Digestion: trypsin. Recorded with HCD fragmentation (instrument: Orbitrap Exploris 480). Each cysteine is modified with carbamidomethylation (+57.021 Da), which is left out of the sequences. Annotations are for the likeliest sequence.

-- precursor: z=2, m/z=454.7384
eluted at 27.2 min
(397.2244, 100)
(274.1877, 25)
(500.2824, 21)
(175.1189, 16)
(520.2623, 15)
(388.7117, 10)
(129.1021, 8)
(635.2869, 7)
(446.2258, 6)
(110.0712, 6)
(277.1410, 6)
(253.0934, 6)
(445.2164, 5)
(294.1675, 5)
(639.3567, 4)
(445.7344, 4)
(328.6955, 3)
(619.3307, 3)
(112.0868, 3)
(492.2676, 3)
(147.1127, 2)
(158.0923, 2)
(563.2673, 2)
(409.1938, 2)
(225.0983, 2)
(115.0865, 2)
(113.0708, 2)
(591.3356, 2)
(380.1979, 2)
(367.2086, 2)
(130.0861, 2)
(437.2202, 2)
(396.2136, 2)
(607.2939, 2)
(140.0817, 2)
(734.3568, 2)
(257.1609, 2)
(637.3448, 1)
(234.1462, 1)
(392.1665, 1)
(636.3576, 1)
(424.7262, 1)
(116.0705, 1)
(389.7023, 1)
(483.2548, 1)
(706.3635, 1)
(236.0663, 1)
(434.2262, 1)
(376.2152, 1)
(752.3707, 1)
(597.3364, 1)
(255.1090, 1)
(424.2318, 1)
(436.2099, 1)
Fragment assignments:
- y(1) +R, 175.1189
- y(2) +V, 274.1877
- y(4) +PE, 500.2824
- y(5)^2 +R, 328.6955
- y(6)^2 +H, 397.2244
- b(2) +DH, 253.0934
- b(3) +R, 409.1938
- b(5) +PE, 635.2869
- b(6) +V, 734.3568
- y(1)-NH3, 158.0923
- y(2)-NH3, 257.1609
- y(4)-NH3, 483.2548
- y(5)-NH3, 639.3567
- y(6)-NH3^2, 388.7117
- b(3)-NH3, 392.1665
- a(2), 225.0983
- a(5), 607.2939
- a(6), 706.3635
- precursor-H2O^2, 445.7344
- precursor-NH3^2, 446.2258
- internal HR, 294.1675
- internal HRPE, 520.2623
- imm. H, 110.0712
- imm. R-NH3, 112.0868
Candidate peptides:
#1 DHRPEVR (confidence 98%)
Modified residues: none | Calculated monoisotopic mass: 907.4624 Da | Matched intensity: 80% | Observed mass: 907.462 Da | Termini: one end was not made by the enzyme | Stretches of unproven order: P4-E5